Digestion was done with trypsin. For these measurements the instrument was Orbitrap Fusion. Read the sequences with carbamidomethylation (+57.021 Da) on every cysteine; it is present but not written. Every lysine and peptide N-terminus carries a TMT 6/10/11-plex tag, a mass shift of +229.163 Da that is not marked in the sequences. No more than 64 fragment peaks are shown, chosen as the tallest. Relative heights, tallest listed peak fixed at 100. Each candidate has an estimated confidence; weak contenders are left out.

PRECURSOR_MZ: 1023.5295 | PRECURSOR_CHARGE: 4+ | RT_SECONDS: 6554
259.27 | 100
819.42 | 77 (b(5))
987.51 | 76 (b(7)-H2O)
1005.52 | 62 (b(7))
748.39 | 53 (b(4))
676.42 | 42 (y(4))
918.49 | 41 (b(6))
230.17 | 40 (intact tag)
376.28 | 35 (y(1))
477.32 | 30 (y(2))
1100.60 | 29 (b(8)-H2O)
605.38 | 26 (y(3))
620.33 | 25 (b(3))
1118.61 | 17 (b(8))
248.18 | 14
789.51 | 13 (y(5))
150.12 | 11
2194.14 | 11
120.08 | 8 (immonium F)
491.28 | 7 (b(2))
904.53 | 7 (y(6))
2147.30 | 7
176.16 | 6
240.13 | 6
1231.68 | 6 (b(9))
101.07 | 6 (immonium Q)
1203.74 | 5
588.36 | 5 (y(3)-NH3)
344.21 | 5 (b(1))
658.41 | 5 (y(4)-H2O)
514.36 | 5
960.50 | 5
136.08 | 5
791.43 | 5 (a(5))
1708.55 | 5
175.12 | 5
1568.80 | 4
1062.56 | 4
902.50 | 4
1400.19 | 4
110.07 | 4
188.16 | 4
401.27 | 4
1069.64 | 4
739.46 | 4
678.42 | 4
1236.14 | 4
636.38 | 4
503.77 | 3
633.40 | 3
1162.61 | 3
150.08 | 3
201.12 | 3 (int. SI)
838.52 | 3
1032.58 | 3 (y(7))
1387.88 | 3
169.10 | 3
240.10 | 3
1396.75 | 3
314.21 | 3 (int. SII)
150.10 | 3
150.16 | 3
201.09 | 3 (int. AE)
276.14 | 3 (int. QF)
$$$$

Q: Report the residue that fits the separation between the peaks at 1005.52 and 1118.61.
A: Difference 113.09, in line with leucine or isoleucine (L/I) (residue mass 113.08).

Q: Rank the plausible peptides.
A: NFEQAVSIIAEQFQAM(+15.99)KNGDFSEQDIAQTK (prob. 99%)

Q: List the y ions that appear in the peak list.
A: y1, y2, y3, y4, y5, y6 and y7.

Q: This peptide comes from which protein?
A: Probable inactive metalloprotease YmfF (ymfF, O31764), residues 327 to 356.

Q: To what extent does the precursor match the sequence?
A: m/z calculated: 1023.5304. Resulting error: -0.9 ppm.

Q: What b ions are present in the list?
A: b1, b2, b3, b4, b5, b6, b7, b8 and b9.